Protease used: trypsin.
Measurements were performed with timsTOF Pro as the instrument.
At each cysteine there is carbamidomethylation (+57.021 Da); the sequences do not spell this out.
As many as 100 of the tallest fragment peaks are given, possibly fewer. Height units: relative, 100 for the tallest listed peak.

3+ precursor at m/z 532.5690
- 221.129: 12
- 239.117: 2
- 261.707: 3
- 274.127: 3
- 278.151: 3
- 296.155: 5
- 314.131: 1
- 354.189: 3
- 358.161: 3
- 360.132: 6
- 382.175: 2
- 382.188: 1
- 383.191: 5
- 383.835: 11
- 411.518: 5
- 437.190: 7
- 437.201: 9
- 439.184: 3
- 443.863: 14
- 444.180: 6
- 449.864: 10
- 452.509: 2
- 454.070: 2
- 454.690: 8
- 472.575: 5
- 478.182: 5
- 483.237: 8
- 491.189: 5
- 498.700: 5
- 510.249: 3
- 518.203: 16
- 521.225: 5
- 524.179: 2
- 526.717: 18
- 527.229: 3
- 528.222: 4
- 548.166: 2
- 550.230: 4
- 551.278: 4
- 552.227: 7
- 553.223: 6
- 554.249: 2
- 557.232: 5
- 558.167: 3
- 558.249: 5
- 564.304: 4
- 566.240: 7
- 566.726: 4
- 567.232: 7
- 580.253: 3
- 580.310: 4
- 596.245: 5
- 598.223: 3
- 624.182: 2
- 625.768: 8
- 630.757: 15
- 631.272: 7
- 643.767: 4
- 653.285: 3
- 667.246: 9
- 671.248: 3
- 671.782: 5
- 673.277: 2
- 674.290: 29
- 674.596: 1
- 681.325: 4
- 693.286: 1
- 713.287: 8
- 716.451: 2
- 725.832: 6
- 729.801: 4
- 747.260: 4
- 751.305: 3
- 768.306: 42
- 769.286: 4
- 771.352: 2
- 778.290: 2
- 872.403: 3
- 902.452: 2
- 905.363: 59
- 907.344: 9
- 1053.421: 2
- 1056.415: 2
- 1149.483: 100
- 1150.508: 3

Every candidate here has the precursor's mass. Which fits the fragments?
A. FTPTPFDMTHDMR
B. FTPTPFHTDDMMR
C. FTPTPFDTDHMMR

Which one? B, FTPTPFHTDDMMR. Matching the b and y ions to the spectrum gives 6 for A, 10 for B and 7 for C.

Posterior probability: 0.99
Fragment ions: 1149.483 [y9]; 905.363 [y7]; 768.306 [y6]; 674.290 [y11^2]; 526.717 [y8^2]; 518.203 [y8-NH3^2]; 221.129 [a2]; 449.864 [y11^3]; 437.201 [y3]; 667.246 [y5]; 713.287 [internal PFHTDD]; 625.768 [y10^2]; 483.237 [internal TPFH]; 552.227 [y4]; 566.240 [y9-H2O^2]; 444.180 [y7-H2O^2]; 566.726 [y9-NH3^2]; 580.253 [b10^2]; 382.188 [internal PFH]